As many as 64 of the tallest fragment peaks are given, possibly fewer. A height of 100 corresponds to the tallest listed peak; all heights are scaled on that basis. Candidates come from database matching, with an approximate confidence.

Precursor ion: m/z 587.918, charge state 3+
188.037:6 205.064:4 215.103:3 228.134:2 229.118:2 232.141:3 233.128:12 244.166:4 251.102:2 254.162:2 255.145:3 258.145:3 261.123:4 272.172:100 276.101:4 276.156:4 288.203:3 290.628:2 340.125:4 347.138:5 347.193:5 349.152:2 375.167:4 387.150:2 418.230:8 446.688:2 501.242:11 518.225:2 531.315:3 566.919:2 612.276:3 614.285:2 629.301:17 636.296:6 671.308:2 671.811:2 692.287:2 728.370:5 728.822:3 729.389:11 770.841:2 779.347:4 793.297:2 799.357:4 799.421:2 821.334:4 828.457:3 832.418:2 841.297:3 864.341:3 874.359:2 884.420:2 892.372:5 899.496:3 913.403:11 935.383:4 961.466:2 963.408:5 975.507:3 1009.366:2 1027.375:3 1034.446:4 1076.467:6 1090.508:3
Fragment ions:
- y2+ +EK, 276.156
- y3+ +A, 347.193
- y4+ +A, 418.230
- y5+ +I, 531.315
- y7+ +DW, 832.418
- y8+ +E, 961.466
- y9+ +E, 1090.508
- y10++ +H, 614.285
- y12++ +GG, 671.308
- y13++ +D, 728.822
- y14++ +T, 779.347
- b2+ +GM(ox), 205.064
- y2-H2O+, 258.145
- y12++ iso1, 671.811
Proposed sequence: GM(ox)TDGGHEEDWIAAEK
Probability: 90%
PTMs: oxidation on M2; Formula: C73H108N20O29S; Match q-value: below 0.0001; Protein match: DUF2934 domain-containing protein (CT1201, Q8KD53); Position in protein: 92-107; Protein's organism: Chlorobaculum tepidum; Measured neutral mass: 1760.732 Da; Residues whose order the peaks leave open: G1-M2, D10-W11, E15-K16

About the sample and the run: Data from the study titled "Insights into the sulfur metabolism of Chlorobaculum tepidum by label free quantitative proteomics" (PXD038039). Sample origin: Chlorobaculum tepidum TLS. Conditions of this sample: material: whole cell lysate; time: 40 hours post incubation. Proteins were proteolysed with trypsin. Fragment ions were generated by HCD.